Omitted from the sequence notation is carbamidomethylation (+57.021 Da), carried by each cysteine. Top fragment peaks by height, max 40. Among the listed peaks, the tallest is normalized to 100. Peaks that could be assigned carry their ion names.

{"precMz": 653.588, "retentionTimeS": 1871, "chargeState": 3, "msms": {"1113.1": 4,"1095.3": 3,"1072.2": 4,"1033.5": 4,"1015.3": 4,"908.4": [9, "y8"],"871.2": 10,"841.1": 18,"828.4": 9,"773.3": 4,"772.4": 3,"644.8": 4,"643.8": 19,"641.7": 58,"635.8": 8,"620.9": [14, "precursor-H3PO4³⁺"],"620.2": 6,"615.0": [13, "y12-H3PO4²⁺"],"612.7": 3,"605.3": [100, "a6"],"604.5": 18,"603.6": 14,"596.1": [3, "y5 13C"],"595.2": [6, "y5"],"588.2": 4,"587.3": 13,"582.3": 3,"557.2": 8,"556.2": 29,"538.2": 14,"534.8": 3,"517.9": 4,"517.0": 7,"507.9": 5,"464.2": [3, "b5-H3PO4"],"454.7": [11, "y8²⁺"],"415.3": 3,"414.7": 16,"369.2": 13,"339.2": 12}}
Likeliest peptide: HGS[Phospho]LSADDSTPDTS[Phospho]PGVR 0.40; HGSLS[Phospho]ADDSTPDTS[Phospho]PGVR 0.35; HGSLSADDS[Phospho]TPDTS[Phospho]PGVR 0.05
Neutral mass: 1957.742 Da

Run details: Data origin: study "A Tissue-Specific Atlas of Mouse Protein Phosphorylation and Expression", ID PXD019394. Source organism: Mus musculus. Recorded for this sample: run type: fraction series; material: testis; extract: phosphopeptides, SCX-IMAC enrichment; fraction: 5. Proteolytic enzyme: trypsin. Fragment spectra were generated by CID and measured on LTQ Orbitrap. Fragments were measured at unit resolution, so match them within 0.5 m/z.